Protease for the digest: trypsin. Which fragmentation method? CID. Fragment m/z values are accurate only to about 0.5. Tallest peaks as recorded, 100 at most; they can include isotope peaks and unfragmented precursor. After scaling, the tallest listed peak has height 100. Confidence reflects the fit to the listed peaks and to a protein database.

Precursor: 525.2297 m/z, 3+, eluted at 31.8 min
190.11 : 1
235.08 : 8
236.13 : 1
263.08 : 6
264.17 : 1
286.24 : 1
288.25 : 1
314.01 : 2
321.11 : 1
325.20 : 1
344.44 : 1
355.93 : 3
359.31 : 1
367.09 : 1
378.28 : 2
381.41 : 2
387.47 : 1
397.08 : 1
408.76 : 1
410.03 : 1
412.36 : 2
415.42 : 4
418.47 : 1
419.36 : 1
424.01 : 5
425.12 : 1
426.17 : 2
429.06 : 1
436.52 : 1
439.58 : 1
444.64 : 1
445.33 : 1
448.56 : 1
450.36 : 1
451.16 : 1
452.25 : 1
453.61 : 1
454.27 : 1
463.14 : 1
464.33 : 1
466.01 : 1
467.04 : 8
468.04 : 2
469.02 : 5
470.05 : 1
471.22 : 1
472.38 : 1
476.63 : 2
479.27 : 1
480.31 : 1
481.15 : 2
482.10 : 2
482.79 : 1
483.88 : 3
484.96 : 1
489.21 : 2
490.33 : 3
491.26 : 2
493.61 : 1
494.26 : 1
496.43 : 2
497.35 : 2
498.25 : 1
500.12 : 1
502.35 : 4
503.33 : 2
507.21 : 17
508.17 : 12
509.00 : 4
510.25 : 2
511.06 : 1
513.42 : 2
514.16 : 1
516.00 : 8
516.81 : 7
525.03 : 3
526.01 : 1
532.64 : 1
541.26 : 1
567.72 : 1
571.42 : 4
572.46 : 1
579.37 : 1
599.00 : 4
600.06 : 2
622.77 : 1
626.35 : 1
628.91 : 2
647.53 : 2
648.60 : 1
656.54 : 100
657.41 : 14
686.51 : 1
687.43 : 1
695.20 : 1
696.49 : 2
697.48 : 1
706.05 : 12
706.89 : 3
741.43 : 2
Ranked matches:
1. YVDDEEHDPDALR 99%
Mods: none
Calculated mass: 1572.6692 Da
Error: -1.2 ppm
Bond coverage: 4 of 12
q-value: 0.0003
Protein's organism: Butyrivibrio fibrisolvens
Residues whose order the peaks leave open: D4-D8, P9-R13
Peak annotations: y5 at 571.42; y10++ at 599.00; y11++ +D at 656.54; y12++ +V at 706.05; b2 +YV at 263.08; b8++ at 502.35; a2 at 235.08; y5 M+1 at 572.46